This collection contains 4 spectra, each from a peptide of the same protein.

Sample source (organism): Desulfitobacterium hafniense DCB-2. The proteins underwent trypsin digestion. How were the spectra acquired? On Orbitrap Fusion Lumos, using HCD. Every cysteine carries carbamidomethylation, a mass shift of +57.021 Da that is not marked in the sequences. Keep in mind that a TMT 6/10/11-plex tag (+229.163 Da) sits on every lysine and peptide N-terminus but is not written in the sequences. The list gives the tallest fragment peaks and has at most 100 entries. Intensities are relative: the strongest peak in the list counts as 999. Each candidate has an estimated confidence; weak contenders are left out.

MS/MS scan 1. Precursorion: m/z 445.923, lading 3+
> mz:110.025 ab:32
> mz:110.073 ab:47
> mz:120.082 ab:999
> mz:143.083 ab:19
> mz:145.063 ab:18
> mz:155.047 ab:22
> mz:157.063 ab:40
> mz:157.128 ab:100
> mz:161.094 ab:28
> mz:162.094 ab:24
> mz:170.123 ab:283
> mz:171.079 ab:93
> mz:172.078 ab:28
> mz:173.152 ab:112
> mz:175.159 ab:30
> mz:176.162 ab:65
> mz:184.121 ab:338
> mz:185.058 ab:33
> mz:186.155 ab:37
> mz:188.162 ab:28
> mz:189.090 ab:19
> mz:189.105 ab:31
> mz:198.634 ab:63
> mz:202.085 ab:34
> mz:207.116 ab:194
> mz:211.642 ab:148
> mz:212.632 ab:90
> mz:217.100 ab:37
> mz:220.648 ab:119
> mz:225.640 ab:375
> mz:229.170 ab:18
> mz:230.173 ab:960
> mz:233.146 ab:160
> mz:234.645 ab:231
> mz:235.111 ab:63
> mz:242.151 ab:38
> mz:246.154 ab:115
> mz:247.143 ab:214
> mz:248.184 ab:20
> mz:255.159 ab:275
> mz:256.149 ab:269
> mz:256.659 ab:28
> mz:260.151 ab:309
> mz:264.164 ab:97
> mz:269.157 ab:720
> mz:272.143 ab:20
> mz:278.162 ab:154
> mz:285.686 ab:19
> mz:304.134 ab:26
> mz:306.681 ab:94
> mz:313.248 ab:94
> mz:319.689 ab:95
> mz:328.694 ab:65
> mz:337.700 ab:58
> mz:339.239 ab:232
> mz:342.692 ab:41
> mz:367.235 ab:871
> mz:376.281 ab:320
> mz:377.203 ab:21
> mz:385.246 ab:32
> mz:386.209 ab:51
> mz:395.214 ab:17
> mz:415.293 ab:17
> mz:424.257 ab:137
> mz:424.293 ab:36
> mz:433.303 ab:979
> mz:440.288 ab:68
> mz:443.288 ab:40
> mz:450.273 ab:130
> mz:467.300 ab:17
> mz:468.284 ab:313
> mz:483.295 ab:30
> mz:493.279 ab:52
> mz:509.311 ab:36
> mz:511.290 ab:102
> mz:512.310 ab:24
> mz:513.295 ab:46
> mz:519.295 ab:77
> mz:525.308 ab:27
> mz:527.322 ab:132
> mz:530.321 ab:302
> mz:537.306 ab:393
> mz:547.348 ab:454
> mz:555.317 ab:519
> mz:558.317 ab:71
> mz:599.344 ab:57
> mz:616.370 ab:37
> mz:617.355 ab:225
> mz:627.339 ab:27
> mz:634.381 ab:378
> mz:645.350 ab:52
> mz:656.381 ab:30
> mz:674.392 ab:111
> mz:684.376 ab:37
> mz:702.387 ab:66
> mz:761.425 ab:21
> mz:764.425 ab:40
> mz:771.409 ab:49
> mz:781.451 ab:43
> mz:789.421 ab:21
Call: HTSFSNGK
Probability correct: 0.99
Other contenders: -
Fragment matches:
110.073 → Imm-H
120.082 → Imm-F
161.094 → int. TS-CO
171.079 → int. TS-H2O
184.121 → b1++
189.090 → int. TS
202.085 → int. SN
207.116 → int. SF-CO
217.100 → int. SF-H2O
225.640 → b2-H2O++
230.173 → whole tag
234.645 → b2++
235.111 → int. SF
269.157 → b3-H2O++
278.162 → b3++
339.239 → a1
342.692 → b4-H2O++
367.235 → b1
376.281 → y1
386.209 → b5-H2O++
395.214 → b5++
415.293 → y2-H2O
433.303 → y2
440.288 → a2
450.273 → b2-H2O
468.284 → b2
527.322 → a3
530.321 → y3-NH3
537.306 → b3-H2O
547.348 → y3
555.317 → b3
616.370 → y4-H2O
617.355 → y4-NH3
634.381 → y4
674.392 → a4
684.376 → b4-H2O
702.387 → b4
761.425 → a5
764.425 → y5-NH3
771.409 → b5-H2O
781.451 → y5
789.421 → b5

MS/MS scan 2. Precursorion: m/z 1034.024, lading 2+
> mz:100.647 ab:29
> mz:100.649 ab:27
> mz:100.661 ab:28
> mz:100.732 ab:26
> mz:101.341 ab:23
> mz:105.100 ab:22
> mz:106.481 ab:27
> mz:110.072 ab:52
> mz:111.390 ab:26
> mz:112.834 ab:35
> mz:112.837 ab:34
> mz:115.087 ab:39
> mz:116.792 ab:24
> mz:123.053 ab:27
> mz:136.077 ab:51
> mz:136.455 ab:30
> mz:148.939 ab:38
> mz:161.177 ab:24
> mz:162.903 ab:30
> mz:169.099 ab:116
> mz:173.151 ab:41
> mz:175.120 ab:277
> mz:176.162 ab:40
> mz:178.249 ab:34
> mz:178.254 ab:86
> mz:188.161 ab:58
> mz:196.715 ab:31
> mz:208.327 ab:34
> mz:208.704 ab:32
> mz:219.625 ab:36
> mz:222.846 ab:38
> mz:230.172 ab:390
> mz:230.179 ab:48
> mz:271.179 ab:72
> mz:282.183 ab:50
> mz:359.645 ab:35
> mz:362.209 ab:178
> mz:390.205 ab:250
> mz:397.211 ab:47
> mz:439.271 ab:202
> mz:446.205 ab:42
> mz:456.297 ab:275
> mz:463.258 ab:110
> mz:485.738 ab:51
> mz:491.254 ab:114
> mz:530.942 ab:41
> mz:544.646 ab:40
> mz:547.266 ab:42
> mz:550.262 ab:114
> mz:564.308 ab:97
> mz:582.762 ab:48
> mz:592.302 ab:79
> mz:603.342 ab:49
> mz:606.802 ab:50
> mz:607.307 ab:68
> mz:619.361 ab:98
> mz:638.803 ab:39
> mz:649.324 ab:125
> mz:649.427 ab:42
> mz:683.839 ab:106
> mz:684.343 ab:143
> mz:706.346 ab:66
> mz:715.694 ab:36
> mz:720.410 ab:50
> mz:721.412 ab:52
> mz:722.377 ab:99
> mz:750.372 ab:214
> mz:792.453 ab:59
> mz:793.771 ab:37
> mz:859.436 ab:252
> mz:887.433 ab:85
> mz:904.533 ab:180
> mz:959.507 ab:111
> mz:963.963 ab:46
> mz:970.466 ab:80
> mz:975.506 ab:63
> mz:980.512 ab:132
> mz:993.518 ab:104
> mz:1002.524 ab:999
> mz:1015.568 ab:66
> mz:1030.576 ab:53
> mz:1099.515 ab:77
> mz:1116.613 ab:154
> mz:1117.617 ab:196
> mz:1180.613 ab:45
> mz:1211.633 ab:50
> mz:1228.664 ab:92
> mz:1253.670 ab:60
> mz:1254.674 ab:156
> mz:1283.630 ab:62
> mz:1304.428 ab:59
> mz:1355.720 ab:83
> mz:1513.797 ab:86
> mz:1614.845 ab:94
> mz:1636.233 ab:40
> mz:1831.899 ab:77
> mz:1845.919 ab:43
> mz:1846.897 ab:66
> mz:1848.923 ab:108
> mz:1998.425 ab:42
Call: CTTGTHM[+15.9949]ELATYPALR
Probability correct: 0.99
Other contenders: -
Fragment matches:
110.072 → Imm-H
136.077 → Imm-Y
175.120 → y1
230.172 → whole tag
271.179 → y2-NH3
282.183 → int. PAL
362.209 → a1
390.205 → b1
439.271 → y4-NH3
456.297 → y4
463.258 → a2
491.254 → b2
564.308 → a3
592.302 → b3
619.361 → y5
638.803 → b9++
649.324 → b4
720.410 → y6
722.377 → a5
750.372 → b5
859.436 → a6
887.433 → b6
904.533 → y8
970.466 → b7-CH4SO
1015.568 → y9-H2O
1099.515 → b8-CH4SO
1116.613 → y10-CH4SO
1117.617 → y10-CH4SO iso1
1180.613 → y10
1253.670 → y11-CH4SO
1283.630 → b10-CH4SO

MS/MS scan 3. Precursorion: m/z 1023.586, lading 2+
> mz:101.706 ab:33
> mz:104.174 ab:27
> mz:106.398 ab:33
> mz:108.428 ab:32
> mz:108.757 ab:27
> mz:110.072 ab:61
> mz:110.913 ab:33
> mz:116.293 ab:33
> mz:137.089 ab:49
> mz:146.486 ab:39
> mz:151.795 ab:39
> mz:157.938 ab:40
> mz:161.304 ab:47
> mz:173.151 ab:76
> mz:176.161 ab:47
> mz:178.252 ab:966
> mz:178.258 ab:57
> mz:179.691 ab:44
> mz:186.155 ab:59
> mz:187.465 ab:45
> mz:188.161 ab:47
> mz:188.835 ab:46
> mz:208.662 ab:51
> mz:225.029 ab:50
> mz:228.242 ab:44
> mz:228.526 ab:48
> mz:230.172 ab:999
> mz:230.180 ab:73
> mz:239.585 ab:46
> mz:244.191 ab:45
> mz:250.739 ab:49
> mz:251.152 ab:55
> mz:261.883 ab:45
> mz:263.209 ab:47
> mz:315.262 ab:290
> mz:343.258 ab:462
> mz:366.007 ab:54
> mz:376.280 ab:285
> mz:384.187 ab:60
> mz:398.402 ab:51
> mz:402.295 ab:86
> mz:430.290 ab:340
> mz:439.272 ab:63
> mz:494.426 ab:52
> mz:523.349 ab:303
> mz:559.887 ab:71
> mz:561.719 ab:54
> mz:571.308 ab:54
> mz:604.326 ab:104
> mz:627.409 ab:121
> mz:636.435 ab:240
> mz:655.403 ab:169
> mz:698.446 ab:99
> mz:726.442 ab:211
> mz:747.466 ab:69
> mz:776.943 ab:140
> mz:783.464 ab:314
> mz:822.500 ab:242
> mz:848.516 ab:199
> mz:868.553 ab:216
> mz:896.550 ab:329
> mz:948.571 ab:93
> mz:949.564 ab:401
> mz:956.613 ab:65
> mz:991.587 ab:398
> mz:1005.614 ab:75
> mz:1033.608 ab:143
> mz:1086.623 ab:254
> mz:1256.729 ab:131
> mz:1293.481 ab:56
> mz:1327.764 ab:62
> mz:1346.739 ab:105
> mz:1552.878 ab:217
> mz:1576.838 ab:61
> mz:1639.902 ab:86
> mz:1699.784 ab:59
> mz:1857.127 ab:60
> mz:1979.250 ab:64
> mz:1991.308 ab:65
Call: ISPQAGLHTM[+15.9949]ELFK
Probability correct: 0.99
Other contenders: -
Fragment matches:
110.072 → Imm-H
230.172 → whole tag
315.262 → a1
343.258 → b1
376.280 → y1
402.295 → a2
430.290 → b2
523.349 → y2
604.326 → int. PQAGLH
627.409 → a4
636.435 → y3
655.403 → b4
698.446 → a5
726.442 → b5
747.466 → y4-H2O
783.464 → b6
848.516 → y5-CH4SO
868.553 → a7
896.550 → b7
949.564 → y6-CH4SO
991.587 → parent-CH4SO++
1005.614 → a8
1033.608 → b8
1086.623 → y7-CH4SO
1256.729 → y9-CH4SO
1327.764 → y10-CH4SO
1346.739 → b11-CH4SO
1552.878 → y12-CH4SO

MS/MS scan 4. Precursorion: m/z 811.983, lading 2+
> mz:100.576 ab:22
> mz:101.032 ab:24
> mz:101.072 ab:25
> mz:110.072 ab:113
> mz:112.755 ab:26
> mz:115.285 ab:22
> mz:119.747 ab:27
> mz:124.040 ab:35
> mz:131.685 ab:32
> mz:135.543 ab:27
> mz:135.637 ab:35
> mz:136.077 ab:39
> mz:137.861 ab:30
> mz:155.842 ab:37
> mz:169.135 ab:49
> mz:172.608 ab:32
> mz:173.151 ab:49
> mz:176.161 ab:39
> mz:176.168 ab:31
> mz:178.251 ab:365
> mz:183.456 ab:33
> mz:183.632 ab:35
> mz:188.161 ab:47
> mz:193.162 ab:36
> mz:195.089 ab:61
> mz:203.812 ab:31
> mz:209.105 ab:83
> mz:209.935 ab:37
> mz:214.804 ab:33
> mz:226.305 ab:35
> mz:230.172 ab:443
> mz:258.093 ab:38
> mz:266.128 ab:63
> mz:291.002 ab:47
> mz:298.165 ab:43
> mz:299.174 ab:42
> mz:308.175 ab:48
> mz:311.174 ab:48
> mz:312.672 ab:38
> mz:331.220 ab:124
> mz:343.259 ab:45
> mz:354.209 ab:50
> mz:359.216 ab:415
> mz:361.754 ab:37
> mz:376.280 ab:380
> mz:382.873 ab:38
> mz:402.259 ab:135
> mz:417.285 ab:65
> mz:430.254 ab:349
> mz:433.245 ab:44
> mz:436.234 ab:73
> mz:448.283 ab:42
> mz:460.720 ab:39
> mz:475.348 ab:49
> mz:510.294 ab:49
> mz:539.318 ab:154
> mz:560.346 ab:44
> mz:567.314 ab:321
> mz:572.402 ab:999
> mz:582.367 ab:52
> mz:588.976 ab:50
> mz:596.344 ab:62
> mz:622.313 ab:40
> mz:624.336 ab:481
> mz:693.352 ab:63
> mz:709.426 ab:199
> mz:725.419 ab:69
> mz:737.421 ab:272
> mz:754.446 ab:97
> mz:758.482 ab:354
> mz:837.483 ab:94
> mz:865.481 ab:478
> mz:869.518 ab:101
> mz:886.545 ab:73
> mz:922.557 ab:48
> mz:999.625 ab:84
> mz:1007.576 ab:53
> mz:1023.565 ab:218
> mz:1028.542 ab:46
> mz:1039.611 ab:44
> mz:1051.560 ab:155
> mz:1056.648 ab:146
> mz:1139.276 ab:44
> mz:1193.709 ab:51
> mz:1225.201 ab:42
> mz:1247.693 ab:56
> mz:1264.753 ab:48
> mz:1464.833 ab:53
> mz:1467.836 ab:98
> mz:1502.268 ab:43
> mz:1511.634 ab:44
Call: EAHGIQWPVK
Probability correct: 0.99
Other contenders: -
Fragment matches:
101.072 → Imm-Q
110.072 → Imm-H
195.089 → int. HG
209.105 → int. AH
230.172 → whole tag
266.128 → int. AHG
299.174 → int. GIQ
308.175 → int. HGI
331.220 → a1
359.216 → b1
376.280 → y1
402.259 → a2
430.254 → b2
433.245 → b6++
436.234 → int. HGIQ
475.348 → y2
539.318 → a3
567.314 → b3
572.402 → y3
596.344 → a4
624.336 → b4
709.426 → a5
737.421 → b5
758.482 → y4
837.483 → a6
865.481 → b6
869.518 → y5-NH3
886.545 → y5
999.625 → y6
1023.565 → a7
1051.560 → b7
1056.648 → y7
1193.709 → y8
1247.693 → b9
1264.753 → y9

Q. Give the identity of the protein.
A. Nitrate reductase (napA, B8G227).

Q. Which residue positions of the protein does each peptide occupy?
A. HTSFSNGK (291-298), ISPQAGLHTMELFK (430-443), CTTGTHMELATYPALR (565-580), EAHGIQWPVK (581-590).

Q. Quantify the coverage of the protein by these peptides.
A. Out of 758 residues, 48; that is 6%.